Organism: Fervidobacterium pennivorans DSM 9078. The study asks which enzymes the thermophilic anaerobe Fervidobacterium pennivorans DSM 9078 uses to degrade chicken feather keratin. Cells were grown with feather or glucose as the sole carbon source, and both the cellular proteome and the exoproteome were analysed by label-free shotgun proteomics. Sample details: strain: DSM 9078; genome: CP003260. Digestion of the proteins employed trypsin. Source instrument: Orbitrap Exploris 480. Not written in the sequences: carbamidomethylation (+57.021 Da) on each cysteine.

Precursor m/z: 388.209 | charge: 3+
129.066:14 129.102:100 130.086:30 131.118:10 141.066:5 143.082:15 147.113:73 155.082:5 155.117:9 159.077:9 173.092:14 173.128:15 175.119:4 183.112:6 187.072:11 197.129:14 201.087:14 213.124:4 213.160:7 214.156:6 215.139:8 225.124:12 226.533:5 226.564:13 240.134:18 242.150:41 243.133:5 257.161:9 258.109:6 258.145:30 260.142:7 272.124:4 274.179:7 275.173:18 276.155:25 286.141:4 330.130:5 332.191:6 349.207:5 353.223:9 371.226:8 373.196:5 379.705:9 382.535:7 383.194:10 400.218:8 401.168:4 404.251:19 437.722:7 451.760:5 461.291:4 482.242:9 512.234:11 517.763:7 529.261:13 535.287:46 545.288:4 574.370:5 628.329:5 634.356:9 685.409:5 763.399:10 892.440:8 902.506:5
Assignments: y1 at 147.113, y2 at 276.155, y3 at 404.251, y4 at 535.287, y5^2 at 332.191, b2 at 258.109, b5 at 628.329, y1-18 at 129.102, y1-17 at 130.086, y2-18 at 258.145, parent-17^3 at 382.535, LEK internal at 371.226
Peptide: EQLEKMKEK - 99%
Modified residues: none | Elemental formula: C49H87N13O17S | Monoisotopic mass: 1161.6064 Da | Share of listed intensity explained: 43% | Stretches of unproven order: E1-Q2, L3-E4